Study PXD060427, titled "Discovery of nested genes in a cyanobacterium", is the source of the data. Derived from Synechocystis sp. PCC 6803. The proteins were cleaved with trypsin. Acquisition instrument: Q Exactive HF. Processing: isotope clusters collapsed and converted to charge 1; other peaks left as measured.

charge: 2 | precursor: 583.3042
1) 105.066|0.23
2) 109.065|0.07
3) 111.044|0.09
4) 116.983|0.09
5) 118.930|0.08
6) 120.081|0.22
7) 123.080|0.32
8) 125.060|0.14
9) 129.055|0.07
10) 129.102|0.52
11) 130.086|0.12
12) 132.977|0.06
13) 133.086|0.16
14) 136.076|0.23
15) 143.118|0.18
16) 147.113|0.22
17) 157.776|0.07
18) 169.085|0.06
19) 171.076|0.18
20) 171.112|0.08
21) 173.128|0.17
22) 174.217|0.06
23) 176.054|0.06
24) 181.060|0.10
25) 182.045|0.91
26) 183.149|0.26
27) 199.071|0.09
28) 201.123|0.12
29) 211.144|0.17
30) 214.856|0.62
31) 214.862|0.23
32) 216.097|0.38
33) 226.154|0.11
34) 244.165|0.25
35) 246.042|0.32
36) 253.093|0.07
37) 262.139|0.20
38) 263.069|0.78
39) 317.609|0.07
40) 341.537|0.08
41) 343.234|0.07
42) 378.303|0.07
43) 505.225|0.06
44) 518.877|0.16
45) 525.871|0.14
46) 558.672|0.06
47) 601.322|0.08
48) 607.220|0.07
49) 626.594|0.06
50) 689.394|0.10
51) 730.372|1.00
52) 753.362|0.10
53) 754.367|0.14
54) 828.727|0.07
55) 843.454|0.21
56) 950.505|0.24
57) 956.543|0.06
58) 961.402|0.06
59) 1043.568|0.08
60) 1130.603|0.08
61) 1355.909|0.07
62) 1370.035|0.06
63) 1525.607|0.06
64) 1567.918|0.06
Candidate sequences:
* SQNFFANLPK [90%]
Mods: none | Formula: C54H80N14O15 | Calculated monoisotopic mass: 1164.5928 Da | Error: +0.9 ppm | Matched intensity: 20% | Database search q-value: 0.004 | Protein: Slr0708 protein (slr0708, Q55972) | Position in protein: 2-11 | Residues the ladder does not order: S1-Q2, N3-F4, F5-L8
Peak identities:
1) 105.066|0.23 n/a
2) 109.065|0.07 n/a
3) 111.044|0.09 n/a
4) 116.983|0.09 n/a
5) 118.930|0.08 n/a
6) 120.081|0.22 imm F
7) 123.080|0.32 n/a
8) 125.060|0.14 n/a
9) 129.055|0.07 n/a
10) 129.102|0.52 y1-H2O
11) 130.086|0.12 y1-NH3
12) 132.977|0.06 n/a
13) 133.086|0.16 n/a
14) 136.076|0.23 n/a
15) 143.118|0.18 n/a
16) 147.113|0.22 y1
17) 157.776|0.07 n/a
18) 169.085|0.06 n/a
19) 171.076|0.18 n/a
20) 171.112|0.08 n/a
21) 173.128|0.17 n/a
22) 174.217|0.06 n/a
23) 176.054|0.06 n/a
24) 181.060|0.10 n/a
25) 182.045|0.91 n/a
26) 183.149|0.26 n/a
27) 199.071|0.09 b2-NH3
28) 201.123|0.12 n/a
29) 211.144|0.17 n/a
30) 214.856|0.62 n/a
31) 214.862|0.23 n/a
32) 216.097|0.38 b2
33) 226.154|0.11 y2-H2O
34) 244.165|0.25 y2
35) 246.042|0.32 n/a
36) 253.093|0.07 n/a
37) 262.139|0.20 n/a
38) 263.069|0.78 n/a
39) 317.609|0.07 n/a
40) 341.537|0.08 n/a
41) 343.234|0.07 n/a
42) 378.303|0.07 n/a
43) 505.225|0.06 n/a
44) 518.877|0.16 n/a
45) 525.871|0.14 n/a
46) 558.672|0.06 n/a
47) 601.322|0.08 n/a
48) 607.220|0.07 n/a
49) 626.594|0.06 n/a
50) 689.394|0.10 y6
51) 730.372|1.00 n/a
52) 753.362|0.10 n/a
53) 754.367|0.14 n/a
54) 828.727|0.07 n/a
55) 843.454|0.21 n/a
56) 950.505|0.24 y8
57) 956.543|0.06 n/a
58) 961.402|0.06 n/a
59) 1043.568|0.08 n/a
60) 1130.603|0.08 n/a
61) 1355.909|0.07 n/a
62) 1370.035|0.06 n/a
63) 1525.607|0.06 n/a
64) 1567.918|0.06 n/a